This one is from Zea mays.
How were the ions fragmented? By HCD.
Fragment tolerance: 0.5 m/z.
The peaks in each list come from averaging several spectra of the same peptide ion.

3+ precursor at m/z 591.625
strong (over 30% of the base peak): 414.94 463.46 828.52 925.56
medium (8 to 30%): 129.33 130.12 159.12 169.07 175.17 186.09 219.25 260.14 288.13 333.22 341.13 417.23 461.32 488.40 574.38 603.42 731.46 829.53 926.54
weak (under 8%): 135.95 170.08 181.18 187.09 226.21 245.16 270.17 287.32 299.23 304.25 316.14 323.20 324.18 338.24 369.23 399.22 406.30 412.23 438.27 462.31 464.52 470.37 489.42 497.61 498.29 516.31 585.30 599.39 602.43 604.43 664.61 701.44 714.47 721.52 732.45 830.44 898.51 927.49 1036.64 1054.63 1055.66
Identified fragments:
175.17: y1 +R
304.25: y2 +E
417.23: y3 +I
488.40: y4 +A
603.42: y5 +D
731.46: y6 +Q
828.52: y7 +P
414.94: y7^2+
925.56: y8 +P
463.46: y8^2+
1054.63: y9 +E
186.09: b2 +GQ
333.22: b3 +F
470.37: y4-18
169.07: b2-17
516.31: b5-17
701.44: b6-18
159.12: imm W
489.42: y4 isotope
604.43: y5 isotope
732.45: y6 isotope
829.53: y7 isotope
926.54: y8 isotope
1055.66: y9 isotope
Assignment: GQFVTWEPPQDAIER - confident
Modifications: none; Formula: C80H117N21O25; Calculated mass: 1771.8529 Da; Explained intensity: 66%